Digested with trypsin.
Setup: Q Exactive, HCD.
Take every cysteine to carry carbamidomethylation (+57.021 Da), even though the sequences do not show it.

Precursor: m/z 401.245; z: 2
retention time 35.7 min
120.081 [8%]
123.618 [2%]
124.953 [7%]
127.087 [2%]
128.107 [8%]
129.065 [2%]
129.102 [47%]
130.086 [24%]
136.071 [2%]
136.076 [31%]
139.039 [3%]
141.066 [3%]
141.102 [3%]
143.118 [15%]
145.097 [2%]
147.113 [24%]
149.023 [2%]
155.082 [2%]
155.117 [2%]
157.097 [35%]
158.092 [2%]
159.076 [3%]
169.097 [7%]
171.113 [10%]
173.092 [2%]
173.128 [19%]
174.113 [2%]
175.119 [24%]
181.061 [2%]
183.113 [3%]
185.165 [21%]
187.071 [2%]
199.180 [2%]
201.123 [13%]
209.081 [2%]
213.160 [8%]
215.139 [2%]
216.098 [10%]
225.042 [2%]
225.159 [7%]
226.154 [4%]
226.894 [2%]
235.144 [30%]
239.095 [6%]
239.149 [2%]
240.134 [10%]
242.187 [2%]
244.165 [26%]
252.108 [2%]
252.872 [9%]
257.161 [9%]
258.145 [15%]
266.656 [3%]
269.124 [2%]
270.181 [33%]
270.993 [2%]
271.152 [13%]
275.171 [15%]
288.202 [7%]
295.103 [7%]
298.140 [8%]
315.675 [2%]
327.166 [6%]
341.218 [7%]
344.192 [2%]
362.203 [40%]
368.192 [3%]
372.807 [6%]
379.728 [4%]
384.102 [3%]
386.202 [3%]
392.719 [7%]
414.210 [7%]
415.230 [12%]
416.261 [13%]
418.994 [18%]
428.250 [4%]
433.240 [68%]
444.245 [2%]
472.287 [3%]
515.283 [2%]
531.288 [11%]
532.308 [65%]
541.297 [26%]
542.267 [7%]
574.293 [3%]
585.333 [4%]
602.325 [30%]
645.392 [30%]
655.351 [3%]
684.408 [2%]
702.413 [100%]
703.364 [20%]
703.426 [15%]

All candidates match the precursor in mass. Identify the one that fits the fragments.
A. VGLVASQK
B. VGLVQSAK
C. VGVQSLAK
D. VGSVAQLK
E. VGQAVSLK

Choice A, VGLVASQK. Compare the matched b and y ions: 10 for A, 8 for B, 4 for C, 4 for D and 4 for E.

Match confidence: 0.99
Explained peaks: 147.113 (y1); 275.171 (y2); 362.203 (y3); 433.240 (y4); 532.308 (y5); 266.656 (y5(2+)); 645.392 (y6); 702.413 (y7); 157.097 (b2); 270.181 (b3); 130.086 (y1-NH3); 257.161 (y2-H2O); 258.145 (y2-NH3); 344.192 (y3-H2O); 415.230 (y4-H2O); 515.283 (y5-NH3); 684.408 (y7-H2O); 129.102 (a2); 242.187 (a3); 141.066 (internal-AS-H2O); 143.118 (internal-GL-CO); 159.076 (internal-AS); 171.113 (internal-GL); 185.165 (internal-LV-CO); 213.160 (internal-LV); 216.098 (internal-SQ); 341.218 (internal-GLVA); 386.202 (internal-VASQ)